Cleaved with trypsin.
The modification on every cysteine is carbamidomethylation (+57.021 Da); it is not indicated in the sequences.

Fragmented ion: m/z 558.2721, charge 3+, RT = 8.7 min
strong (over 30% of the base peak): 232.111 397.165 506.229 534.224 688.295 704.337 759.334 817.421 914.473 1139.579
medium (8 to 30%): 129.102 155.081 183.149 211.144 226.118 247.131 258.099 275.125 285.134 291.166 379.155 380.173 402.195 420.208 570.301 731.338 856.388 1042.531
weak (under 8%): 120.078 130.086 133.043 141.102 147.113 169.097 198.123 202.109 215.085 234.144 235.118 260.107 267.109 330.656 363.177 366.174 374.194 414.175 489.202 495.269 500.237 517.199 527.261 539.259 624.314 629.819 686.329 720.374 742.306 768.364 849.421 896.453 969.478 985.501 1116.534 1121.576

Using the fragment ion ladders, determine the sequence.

The neutral mass is 1671.794 Da for the 3+ precursor at m/z 558.2721.

y series read C-terminus first; origin at water plus a proton (19.018):
y1 147.113: +128.095 = K
y2 234.144: +87.031 = S
y3 291.166: +57.022 = G
y4 420.208: +129.042 = E
y6 704.337: +284.129 = a mass that would fit F + H
y7 817.421: +113.084 = L/I
y8 914.473: +97.052 = P
y9 985.501: +71.028 = A
y10 1042.531: +57.030 = G
y11 1139.579: +97.048 = P
From the last y ion to the whole peptide (MH+): 533.22 = unidentified residues

b-ion series, N-terminus onward, starting at 1.007 (a proton):
b2 260.107: +259.100 = a mass that would fit C(+57.02) + V, or M + Q
b3 397.165: +137.058 = H
b4 534.224: +137.059 = H
b6 688.295: +154.071 = a mass that would fit G + P
b7 759.334: +71.039 = A
b8 856.388: +97.054 = P
b9 969.478: +113.090 = L/I
b10 1116.534: +147.056 = F

From b 1116.534, y 420.208 and the neutral mass: 137.07 = H

Together the steps give <259.100>HHPGAPLFHEGSK, with each open stretch written as its mass. L is written for L/I.

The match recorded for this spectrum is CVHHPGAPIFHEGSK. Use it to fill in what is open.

259.100 = C[+57.0215]V (calculated 259.099)
Peptide mass: 1671.794 Da (calculated).

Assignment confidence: high
Explained peaks: 147.113: y1 | 234.144: y2 | 291.166: y3 | 420.208: y4 | 704.337: y6 | 817.421: y7 | 914.473: y8 | 985.501: y9 | 1042.531: y10 | 1139.579: y11 | 570.301: y11^2 | 260.107: b2 | 397.165: b3 | 534.224: b4 | 688.295: b6 | 759.334: b7 | 380.173: b7^2 | 856.388: b8 | 969.478: b9 | 1116.534: b10 | 129.102: y1-H2O | 130.086: y1-NH3 | 402.195: y4-H2O | 539.259: y5-H2O | 686.329: y6-H2O | 896.453: y8-H2O | 1121.576: y11-H2O | 629.819: y12-H2O^2 | 379.155: b3-H2O | 133.043: a1 | 232.111: a2 | 506.229: a4 | 731.338: a7 | 141.102: internal-AP-CO | 155.081: internal-PG | 169.097: internal-AP | 183.149: internal-PI-CO | 211.144: internal-PI | 226.118: internal-PGA | 235.118: internal-HP | 247.131: internal-HH-CO | 267.109: internal-HE | 275.125: internal-HH | 285.134: internal-FH | 363.177: internal-HPGA | 374.194: internal-VHH | 414.175: internal-FHE | 495.269: internal-PIFH | 527.261: internal-IFHE | 624.314: internal-PIFHE | 120.078: imm F